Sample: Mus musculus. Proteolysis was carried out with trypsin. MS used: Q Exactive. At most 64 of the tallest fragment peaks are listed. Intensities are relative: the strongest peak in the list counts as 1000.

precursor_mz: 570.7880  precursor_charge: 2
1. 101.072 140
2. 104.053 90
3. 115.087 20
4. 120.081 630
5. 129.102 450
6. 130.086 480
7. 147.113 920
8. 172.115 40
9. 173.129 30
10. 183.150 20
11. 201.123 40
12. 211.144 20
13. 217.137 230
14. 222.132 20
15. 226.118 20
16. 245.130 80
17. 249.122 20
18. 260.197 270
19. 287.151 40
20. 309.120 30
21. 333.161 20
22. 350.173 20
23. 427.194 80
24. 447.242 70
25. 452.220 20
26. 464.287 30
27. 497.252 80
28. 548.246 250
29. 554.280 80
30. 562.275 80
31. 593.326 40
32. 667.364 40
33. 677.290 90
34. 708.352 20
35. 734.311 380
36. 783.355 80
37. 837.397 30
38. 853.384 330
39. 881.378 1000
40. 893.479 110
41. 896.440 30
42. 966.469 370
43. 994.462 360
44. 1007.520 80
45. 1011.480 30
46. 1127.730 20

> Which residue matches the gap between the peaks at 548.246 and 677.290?
The spacing comes out at 129.044. That corresponds to glutamate (E), residue mass 129.043.

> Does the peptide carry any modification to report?
No modification to report.

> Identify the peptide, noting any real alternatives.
{"FREDEGFIK": "99%"}

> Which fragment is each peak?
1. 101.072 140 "?"
2. 104.053 90 "?"
3. 115.087 20 "?"
4. 120.081 630 "imm. F"
5. 129.102 450 "y1-H2O"
6. 130.086 480 "y1-NH3"
7. 147.113 920 "y1"
8. 172.115 40 "?"
9. 173.129 30 "?"
10. 183.150 20 "?"
11. 201.123 40 "?"
12. 211.144 20 "?"
13. 217.137 230 "?"
14. 222.132 20 "?"
15. 226.118 20 "?"
16. 245.130 80 "?"
17. 249.122 20 "?"
18. 260.197 270 "y2"
19. 287.151 40 "b2-NH3"
20. 309.120 30 "?"
21. 333.161 20 "?"
22. 350.173 20 "?"
23. 427.194 80 "?"
24. 447.242 70 "?"
25. 452.220 20 "?"
26. 464.287 30 "y4"
27. 497.252 80 "y8(2+)"
28. 548.246 250 "b4"
29. 554.280 80 "?"
30. 562.275 80 "parent-NH3(2+)"
31. 593.326 40 "y5"
32. 667.364 40 "?"
33. 677.290 90 "b5"
34. 708.352 20 "y6"
35. 734.311 380 "b6"
36. 783.355 80 "?"
37. 837.397 30 "y7"
38. 853.384 330 "a7"
39. 881.378 1000 "b7"
40. 893.479 110 "?"
41. 896.440 30 "?"
42. 966.469 370 "a8"
43. 994.462 360 "b8"
44. 1007.520 80 "?"
45. 1011.480 30 "?"
46. 1127.730 20 "?"

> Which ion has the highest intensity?
The signal at m/z 881.378 is annotated b7: the first 7 residues (FREDEGF), charge 1+.

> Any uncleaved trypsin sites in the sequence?
No cut occurred after R2, so the count is 1.

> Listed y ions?
y1, y2, y4, y5, y6, y7 and y8.

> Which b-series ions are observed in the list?
b4, b5, b6, b7 and b8.